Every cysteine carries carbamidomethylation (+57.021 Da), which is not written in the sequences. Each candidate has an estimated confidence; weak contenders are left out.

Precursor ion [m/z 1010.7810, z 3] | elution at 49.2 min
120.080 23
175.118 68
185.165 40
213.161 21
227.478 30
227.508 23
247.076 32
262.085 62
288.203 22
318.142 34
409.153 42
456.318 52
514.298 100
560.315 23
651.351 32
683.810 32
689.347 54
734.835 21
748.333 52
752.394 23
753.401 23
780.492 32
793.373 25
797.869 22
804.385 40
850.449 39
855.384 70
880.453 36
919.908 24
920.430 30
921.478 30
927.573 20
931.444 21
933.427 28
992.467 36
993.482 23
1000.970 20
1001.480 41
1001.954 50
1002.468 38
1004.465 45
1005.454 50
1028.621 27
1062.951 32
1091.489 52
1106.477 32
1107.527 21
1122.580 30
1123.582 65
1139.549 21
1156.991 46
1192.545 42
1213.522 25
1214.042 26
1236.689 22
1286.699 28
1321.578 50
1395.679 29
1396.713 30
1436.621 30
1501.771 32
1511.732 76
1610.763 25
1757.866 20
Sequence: VLDNYLTSPLPDEVDETSAEDEGISQR and a calcium ion in place of two protons (+37.947 Da), position not fixed by the fragments
Conf.: 90%
Close rivals: none close
What each peak is:
ion	m/z
y1 +R	175.12
y5	560.32
y6 +E	689.35
y7 +D	804.39
y8 +E	933.43
y9 +A	1004.47
y10 +S	1091.49
y11 +T	1192.55
y12 +E	1321.58
y13 +D	1436.62
y19^2+	1062.95
y20^2+ +S	1106.48
y21^2+ +T	1156.99
y22^2+ +L	1213.52
b2 +VL	213.16
a2	185.17

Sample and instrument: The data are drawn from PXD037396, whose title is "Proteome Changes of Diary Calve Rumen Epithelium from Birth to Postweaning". Taxon: Bos taurus. Sample details: strain: Holstein; material: rumen epithelium. Digestion of the proteins employed trypsin. Instrument: Q Exactive HF, HCD.